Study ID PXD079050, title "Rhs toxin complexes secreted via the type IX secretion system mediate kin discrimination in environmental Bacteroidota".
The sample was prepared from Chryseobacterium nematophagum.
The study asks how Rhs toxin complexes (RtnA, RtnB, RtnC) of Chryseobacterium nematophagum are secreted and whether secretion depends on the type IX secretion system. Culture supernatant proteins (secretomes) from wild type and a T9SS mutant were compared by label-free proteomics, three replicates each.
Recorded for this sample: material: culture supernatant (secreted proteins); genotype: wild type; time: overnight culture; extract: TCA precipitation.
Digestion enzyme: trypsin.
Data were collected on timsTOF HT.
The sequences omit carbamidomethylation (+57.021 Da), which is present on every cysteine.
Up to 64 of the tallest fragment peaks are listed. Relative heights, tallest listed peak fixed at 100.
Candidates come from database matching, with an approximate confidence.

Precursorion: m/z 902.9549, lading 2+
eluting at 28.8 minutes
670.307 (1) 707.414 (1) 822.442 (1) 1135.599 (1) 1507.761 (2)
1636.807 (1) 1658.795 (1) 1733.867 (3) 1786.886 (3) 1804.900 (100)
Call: APEKEDAEIDVEGFKK
Estimated confidence: 90%
PTMs: none; Molecular formula: C79H125N19O29; Theoretical neutral mass: 1803.8891 Da; Explained intensity: 97%; Cleavages seen: 7 of 15; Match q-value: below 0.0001; Order not fixed by the main ion series: K4-D6, A7-I9, V11-K15
Matched peaks: b6+ 670.307 | y6+ 707.414 | y7+ 822.442 | y10+ 1135.599 | y13+ 1507.761 | y14+ 1636.807 | b15+ 1658.795 | y15+ 1733.867 | parent+ 1804.900